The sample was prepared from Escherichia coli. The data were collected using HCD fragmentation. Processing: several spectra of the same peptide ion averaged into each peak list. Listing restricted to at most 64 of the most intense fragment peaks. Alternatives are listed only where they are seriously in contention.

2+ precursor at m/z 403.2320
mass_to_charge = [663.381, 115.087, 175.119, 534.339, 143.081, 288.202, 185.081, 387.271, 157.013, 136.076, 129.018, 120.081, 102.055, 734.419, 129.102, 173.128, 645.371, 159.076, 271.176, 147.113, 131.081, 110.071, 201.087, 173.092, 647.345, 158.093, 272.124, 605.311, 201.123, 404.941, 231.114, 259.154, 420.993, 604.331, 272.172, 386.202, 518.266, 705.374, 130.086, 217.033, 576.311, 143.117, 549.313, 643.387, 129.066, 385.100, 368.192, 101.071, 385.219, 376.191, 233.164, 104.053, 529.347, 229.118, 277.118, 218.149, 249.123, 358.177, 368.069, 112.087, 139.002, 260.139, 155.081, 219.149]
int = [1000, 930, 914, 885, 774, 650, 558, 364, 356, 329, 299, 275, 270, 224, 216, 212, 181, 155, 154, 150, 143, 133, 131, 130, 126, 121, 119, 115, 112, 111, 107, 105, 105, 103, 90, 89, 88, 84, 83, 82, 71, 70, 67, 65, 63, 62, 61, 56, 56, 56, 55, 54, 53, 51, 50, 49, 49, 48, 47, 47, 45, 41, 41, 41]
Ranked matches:
- AAEFVLR: 99%
Modified residues: none | Matched intensity: 60% | Bonds covered: 6 of 6 | Order not fixed by the main ion series: none
Ions assigned: 663.381 (y5+), 115.087 (a2+), 175.119 (y1+), 534.339 (y4+), 143.081 (b2+), 288.202 (y2+), 387.271 (y3+), 120.081 (imm(F)), 102.055 (imm(E)), 734.419 (y6+), 645.371 (y5-H2O+), 271.176 (y2-NH3+), 201.087 (int. AE), 173.092 (int. AE-CO), 158.093 (y1-NH3+), 272.124 (b3+), 376.191 (int. EFV), 277.118 (int. EF), 249.123 (int. EF-CO), 358.177 (int. EFV-H2O), 112.087 (imm(R-NH3))